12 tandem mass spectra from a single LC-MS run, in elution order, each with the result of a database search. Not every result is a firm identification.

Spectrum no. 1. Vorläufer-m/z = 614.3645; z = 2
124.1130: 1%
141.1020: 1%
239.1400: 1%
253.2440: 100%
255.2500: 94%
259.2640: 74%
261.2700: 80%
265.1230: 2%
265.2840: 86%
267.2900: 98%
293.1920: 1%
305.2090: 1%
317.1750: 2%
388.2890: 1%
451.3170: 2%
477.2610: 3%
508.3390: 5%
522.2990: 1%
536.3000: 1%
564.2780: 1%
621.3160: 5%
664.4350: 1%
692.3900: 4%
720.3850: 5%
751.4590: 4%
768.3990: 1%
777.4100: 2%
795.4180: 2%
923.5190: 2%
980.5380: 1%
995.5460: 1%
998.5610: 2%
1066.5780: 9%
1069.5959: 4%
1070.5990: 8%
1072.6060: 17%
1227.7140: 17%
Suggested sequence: [TMTpro]-GDSGVGK[TMTpro] [85%]
Observed mass: 1226.714 Da
Identified fragments: 451.3170: y(1) | 508.3390: y(2) | 664.4350: y(4) | 751.4590: y(5) | 477.2610: b(2) | 621.3160: b(4) | 720.3850: b(5) | 777.4100: b(6) | 536.3000: a(3) | 692.3900: a(5) | 1227.7140: prec

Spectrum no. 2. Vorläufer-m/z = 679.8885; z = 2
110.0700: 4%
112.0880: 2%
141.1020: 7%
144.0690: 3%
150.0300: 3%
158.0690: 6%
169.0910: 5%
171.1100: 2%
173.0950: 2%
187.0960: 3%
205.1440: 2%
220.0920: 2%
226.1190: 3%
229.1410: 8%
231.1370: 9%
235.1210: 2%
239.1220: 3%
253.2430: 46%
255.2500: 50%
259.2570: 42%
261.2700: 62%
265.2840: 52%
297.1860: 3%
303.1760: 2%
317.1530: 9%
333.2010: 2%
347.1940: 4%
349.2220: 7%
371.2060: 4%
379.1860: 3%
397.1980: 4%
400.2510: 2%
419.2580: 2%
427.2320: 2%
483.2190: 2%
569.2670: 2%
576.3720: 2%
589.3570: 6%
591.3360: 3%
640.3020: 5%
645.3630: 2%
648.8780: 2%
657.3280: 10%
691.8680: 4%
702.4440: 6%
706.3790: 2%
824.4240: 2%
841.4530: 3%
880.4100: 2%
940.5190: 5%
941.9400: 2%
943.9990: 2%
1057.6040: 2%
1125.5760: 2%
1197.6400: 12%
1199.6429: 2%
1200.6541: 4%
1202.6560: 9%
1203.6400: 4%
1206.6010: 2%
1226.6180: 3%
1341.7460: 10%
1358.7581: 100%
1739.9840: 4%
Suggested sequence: [TMTpro]-NVALPAGEQR [70%]
Observed mass: 1357.762 Da
Identified fragments: 303.1760: y(2) | 657.3280: y(6) | 841.4530: y(8) | 940.5190: y(9) | 419.2580: b(1) | 589.3570: b(3) | 702.4440: b(4) | 640.3020: y(6)-NH3 | 824.4240: y(8)-NH3 | 1358.7581: prec | 112.0880: immonium R-NH3

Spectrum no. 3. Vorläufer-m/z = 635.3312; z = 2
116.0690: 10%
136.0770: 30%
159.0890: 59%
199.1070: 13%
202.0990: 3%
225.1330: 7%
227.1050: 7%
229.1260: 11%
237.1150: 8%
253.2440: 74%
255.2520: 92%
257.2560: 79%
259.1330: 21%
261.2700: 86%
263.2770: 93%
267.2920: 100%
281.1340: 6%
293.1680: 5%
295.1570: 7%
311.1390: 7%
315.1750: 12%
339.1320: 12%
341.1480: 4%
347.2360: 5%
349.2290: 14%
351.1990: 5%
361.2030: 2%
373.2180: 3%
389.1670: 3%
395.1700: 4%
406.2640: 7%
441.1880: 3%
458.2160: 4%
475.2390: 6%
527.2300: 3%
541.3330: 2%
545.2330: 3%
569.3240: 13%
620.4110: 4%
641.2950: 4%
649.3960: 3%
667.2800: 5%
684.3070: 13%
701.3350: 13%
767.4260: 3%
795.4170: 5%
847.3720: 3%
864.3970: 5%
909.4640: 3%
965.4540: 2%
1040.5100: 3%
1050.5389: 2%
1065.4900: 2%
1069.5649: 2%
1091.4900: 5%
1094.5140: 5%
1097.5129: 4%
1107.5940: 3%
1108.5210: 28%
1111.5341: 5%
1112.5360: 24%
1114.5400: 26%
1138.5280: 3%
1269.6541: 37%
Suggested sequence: none found
Observed mass: 1268.648 Da

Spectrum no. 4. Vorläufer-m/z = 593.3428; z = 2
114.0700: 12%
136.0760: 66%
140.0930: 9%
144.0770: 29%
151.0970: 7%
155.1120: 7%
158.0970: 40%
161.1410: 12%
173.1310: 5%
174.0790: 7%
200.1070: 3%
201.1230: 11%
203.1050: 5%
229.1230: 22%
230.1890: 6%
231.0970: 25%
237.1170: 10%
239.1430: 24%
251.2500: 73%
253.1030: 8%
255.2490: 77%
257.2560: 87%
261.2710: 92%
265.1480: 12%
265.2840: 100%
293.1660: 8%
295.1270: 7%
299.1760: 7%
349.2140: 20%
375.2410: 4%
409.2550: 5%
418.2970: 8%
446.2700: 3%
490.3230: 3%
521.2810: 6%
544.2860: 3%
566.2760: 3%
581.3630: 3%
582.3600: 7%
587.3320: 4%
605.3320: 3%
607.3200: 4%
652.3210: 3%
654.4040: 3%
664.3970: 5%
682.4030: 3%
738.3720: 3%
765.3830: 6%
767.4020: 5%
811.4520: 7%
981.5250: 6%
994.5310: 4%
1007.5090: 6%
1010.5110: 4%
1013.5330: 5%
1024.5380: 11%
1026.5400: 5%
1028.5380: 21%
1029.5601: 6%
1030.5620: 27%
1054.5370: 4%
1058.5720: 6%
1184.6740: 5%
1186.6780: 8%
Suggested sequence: unknown
Observed mass: 1184.671 Da

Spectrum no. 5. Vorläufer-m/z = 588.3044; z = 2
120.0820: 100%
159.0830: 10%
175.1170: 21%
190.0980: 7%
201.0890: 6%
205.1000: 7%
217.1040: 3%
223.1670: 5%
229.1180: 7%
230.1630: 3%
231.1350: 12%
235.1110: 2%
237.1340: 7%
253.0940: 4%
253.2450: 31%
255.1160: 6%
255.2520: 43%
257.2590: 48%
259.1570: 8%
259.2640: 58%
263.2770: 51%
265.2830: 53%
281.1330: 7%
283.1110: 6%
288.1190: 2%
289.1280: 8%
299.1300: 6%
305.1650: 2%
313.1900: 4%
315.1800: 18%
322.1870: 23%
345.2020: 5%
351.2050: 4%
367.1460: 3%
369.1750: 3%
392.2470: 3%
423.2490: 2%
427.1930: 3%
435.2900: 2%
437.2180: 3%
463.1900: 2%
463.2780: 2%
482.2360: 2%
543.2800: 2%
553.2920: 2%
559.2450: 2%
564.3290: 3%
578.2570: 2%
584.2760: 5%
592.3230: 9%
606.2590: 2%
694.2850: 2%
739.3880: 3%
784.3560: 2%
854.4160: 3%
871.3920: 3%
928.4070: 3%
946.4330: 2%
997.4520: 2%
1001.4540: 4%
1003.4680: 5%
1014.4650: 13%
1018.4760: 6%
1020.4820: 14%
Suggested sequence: [TMTpro]-SAEFDFR [70%]
Observed mass: 1174.594 Da
Identified fragments: 175.1170: y(1) | 322.1870: y(2) | 437.2180: y(3) | 584.2760: y(4) | 784.3560: y(6) | 392.2470: b(1) | 463.2780: b(2) | 592.3230: b(3) | 739.3880: b(4) | 854.4160: b(5) | 305.1650: y(2)-NH3 | 435.2900: a(2) | 564.3290: a(3) | 120.0820: immonium F

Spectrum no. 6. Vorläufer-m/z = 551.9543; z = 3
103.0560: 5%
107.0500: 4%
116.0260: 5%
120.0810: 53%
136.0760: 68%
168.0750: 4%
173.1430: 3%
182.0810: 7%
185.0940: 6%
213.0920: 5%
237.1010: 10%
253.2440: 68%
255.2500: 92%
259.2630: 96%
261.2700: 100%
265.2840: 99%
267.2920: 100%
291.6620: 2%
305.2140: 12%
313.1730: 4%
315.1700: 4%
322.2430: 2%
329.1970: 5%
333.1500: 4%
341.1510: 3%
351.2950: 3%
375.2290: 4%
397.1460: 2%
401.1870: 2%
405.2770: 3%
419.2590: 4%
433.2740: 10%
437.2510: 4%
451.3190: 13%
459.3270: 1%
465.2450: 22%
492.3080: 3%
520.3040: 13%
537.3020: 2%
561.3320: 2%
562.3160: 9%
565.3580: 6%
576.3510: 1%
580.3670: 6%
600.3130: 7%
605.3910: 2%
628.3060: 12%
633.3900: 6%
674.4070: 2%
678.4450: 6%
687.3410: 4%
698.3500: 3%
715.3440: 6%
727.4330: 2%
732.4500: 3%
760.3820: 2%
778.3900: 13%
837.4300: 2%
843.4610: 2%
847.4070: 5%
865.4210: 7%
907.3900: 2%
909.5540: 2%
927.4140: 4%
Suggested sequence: [TMTpro]-C[Carbamidomethyl]YSPDFEK[TMTpro] [70%]
Observed mass: 1652.841 Da
Identified fragments: 451.3190: y(1) | 580.3670: y(2) | 727.4330: y(3) | 465.2450: b(1) | 628.3060: b(2) | 715.3440: b(3) | 927.4140: b(5) | 437.2510: a(1) | 600.3130: a(2) | 687.3410: a(3) | 120.0810: immonium F | 136.0760: immonium Y | 305.2140: tag ion

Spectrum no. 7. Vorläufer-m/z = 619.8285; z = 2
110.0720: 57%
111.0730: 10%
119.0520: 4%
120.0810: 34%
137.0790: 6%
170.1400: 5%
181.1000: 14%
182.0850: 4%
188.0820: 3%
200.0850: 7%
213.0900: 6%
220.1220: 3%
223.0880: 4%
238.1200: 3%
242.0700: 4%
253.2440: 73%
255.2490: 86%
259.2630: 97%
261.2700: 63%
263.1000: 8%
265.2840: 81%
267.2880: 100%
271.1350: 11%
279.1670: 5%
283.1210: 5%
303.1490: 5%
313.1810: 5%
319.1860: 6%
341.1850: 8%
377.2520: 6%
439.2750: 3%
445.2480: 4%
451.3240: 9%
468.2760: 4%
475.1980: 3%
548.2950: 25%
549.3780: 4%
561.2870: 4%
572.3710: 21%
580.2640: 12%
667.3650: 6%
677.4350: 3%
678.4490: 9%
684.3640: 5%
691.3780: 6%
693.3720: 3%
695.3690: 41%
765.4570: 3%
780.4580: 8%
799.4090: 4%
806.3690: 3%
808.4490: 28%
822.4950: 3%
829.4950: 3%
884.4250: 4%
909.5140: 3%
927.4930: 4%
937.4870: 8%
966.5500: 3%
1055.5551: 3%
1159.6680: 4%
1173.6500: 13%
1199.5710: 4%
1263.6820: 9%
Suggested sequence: [TMTpro]-QDFIQHF [45%]
Observed mass: 1237.642 Da
Identified fragments: 303.1490: y(2) | 806.3690: y(6) | 548.2950: b(2) | 695.3690: b(3) | 808.4490: b(4) | 1055.5551: b(6)-H2O | 667.3650: a(3) | 780.4580: a(4) | 110.0720: immonium H | 120.0810: immonium F

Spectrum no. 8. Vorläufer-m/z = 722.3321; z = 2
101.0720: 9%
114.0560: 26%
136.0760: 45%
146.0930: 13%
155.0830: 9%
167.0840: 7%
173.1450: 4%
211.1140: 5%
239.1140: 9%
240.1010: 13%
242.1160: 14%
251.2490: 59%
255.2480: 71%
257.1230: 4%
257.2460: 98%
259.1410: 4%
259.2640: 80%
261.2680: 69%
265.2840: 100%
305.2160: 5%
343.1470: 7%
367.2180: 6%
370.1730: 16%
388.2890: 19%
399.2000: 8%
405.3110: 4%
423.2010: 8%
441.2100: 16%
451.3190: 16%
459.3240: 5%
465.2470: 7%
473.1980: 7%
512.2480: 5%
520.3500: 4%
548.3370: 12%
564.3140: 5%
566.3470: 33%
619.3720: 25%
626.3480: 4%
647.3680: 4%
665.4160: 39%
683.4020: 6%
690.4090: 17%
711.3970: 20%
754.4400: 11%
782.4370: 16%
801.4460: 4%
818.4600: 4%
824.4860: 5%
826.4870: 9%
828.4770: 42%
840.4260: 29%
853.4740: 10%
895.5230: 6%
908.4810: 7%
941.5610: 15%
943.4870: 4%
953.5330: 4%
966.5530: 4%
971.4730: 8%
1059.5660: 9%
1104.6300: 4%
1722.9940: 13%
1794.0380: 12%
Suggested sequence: [TMTpro]-C[Carbamidomethyl]VFEMPNEN [30%]
Observed mass: 1442.650 Da
Identified fragments: 473.1980: y(4) | 465.2470: b(1) | 564.3140: b(2) | 840.4260: b(4) | 971.4730: b(5) | 305.2160: tag ion

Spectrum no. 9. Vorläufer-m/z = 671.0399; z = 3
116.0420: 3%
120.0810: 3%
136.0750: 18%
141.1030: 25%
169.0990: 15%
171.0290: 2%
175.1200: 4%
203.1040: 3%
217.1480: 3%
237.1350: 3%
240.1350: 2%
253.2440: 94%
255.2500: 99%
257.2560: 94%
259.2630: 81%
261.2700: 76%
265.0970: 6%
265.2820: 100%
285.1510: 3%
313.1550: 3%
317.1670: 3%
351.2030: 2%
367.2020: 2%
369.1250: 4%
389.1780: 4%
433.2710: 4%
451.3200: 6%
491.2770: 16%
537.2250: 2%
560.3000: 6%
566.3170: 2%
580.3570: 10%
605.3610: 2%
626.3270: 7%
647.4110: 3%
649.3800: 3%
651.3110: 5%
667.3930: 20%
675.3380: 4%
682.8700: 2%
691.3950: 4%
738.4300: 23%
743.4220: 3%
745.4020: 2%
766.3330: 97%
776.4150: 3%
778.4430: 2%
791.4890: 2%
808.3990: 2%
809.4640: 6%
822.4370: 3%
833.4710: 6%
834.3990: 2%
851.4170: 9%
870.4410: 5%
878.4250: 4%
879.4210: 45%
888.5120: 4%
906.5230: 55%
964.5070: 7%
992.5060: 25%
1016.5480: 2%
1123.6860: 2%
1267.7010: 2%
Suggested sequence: [TMTpro]-ADC[Carbamidomethyl]DILIPAASEK[TMTpro] [99%]
Taxon: Cricetulus griseus
Observed mass: 2010.098 Da
Identified fragments: 451.3200: y(1) | 580.3570: y(2) | 667.3930: y(3) | 738.4300: y(4) | 809.4640: y(5) | 906.5230: y(6) | 491.2770: b(2) | 651.3110: b(3) | 766.3330: b(4) | 879.4210: b(5) | 992.5060: b(6) | 649.3800: y(3)-H2O | 888.5120: y(6)-H2O | 964.5070: a(6) | 240.1350: internal-PAA

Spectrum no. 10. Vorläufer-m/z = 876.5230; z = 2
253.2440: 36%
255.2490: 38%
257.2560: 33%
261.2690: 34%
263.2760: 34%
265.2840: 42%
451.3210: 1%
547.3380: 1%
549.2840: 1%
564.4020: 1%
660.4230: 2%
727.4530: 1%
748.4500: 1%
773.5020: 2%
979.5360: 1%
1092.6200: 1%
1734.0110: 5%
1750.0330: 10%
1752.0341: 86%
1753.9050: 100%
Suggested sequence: [TMTpro]-LEIINEDVAK[TMTpro] [80%]
Observed mass: 1751.031 Da
Identified fragments: 451.3210: y(1) | 979.5360: y(6) | 1092.6200: y(7) | 547.3380: b(2) | 660.4230: b(3) | 773.5020: b(4) | 1752.0341: prec

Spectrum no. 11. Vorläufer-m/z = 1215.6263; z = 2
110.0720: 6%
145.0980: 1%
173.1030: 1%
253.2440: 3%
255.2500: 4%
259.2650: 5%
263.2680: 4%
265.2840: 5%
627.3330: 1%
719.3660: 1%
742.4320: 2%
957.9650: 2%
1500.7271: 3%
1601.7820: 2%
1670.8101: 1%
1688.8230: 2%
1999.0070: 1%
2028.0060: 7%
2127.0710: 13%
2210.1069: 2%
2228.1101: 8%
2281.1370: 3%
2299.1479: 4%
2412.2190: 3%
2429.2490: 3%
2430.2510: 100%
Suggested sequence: [TMTpro]-NDANPETHAFVTSPEIVTAL [90%]
Taxon: Cricetulus griseus
Observed mass: 2429.238 Da
Identified fragments: 742.4320: y(7) | 719.3660: b(4) | 1500.7271: b(11) | 1601.7820: b(12) | 1688.8230: b(13) | 957.9650: b(15)++ | 2028.0060: b(16) | 2127.0710: b(17) | 2228.1101: b(18) | 2299.1479: b(19) | 1670.8101: b(13)-H2O | 2210.1069: b(18)-H2O | 2281.1370: b(19)-H2O | 2430.2510: prec | 110.0720: immonium H

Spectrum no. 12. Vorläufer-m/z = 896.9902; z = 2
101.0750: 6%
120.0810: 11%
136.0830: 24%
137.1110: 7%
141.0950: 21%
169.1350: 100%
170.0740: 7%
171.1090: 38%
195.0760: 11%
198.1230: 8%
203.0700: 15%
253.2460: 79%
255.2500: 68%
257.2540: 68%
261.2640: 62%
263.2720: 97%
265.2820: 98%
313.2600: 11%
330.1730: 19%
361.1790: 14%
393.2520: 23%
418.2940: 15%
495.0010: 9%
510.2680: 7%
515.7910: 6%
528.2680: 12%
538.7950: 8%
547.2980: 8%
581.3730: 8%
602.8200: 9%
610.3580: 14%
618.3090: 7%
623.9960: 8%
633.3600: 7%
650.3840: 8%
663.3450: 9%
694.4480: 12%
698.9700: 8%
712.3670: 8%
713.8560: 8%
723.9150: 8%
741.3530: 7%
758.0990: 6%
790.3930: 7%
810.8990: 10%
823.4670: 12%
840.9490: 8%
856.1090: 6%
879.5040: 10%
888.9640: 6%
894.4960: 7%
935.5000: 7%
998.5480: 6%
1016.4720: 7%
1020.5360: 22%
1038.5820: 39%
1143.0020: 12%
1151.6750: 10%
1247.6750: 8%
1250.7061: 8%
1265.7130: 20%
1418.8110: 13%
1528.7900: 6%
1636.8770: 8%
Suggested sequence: [TMTpro]-LYLEGTGINPTPVD [60%]
Observed mass: 1791.966 Da
Identified fragments: 528.2680: y(5) | 418.2940: b(1) | 581.3730: b(2) | 694.4480: b(3) | 1038.5820: b(7) | 1151.6750: b(8) | 1265.7130: b(9)

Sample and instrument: Sample organism: Cricetulus griseus. Experimental condition: run type: fraction series; strain: CHO-K1 GS; material: cells; extract: tryptic peptides, high pH reversed-phase fraction; fraction: fraction 2. The proteins underwent trypsin digestion. The instrument was timsTOF Pro.